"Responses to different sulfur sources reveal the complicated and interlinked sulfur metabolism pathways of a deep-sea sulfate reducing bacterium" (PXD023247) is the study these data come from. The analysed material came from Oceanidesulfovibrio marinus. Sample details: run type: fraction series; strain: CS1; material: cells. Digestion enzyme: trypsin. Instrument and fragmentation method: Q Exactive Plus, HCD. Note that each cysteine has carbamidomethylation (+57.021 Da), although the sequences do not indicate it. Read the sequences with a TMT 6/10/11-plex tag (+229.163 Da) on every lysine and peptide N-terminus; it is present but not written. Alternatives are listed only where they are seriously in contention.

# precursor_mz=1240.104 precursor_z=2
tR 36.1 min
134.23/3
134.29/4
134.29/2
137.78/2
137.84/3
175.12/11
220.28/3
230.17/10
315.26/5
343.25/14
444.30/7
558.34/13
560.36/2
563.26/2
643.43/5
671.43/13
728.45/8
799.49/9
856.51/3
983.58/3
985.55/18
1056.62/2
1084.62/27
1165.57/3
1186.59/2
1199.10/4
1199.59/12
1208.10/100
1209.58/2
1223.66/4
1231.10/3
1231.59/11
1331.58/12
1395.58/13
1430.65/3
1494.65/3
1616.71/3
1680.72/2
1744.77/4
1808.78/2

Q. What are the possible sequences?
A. LTNLGAGEVPNCVTNM[Oxidation]QMER
Chance of being right: 95%
Other candidates: none found

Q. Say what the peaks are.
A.
ion	m/z
y1 +R	175.12
y4 +QME	563.26
y11	1395.58
y12 +V	1494.65
y14 +GE	1680.72
y16 +GA	1808.78
b1 +L	343.25
b2 +T	444.30
b3 +N	558.34
b4 +L	671.43
b5 +G	728.45
b6 +A	799.49
b7 +G	856.51
b8 +E	985.55
b9 +V	1084.62
y11-CH4SO	1331.58
y12-CH4SO	1430.65
y14-CH4SO	1616.71
y16-CH4SO	1744.77
a1	315.26
a4	643.43
a9	1056.62
precursor-CH4SO++	1208.10
precursor-H2O++	1231.10
precursor-NH3++	1231.59
cleaved tag	230.17

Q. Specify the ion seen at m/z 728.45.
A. The peak at m/z 728.45 comes from b5, that is, the first 5 residues (LTNLG), charge 1+.